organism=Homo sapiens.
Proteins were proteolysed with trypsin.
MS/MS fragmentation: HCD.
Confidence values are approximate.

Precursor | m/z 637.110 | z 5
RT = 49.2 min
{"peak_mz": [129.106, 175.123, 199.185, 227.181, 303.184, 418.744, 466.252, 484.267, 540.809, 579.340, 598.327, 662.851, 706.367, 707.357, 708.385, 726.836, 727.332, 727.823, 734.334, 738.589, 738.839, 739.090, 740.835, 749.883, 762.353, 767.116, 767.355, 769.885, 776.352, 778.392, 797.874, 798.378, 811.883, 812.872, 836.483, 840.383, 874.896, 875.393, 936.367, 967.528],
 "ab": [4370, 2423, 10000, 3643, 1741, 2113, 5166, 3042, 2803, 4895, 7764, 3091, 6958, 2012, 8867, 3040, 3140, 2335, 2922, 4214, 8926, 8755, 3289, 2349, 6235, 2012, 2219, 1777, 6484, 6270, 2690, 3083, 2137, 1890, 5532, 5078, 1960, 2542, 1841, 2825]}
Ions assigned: 734.334 [b14-NH3^2+]
Best match: [+42.0106]-LLTEMVMSHSQGGAAAGSSEDLMKELYQR (prob. 50%)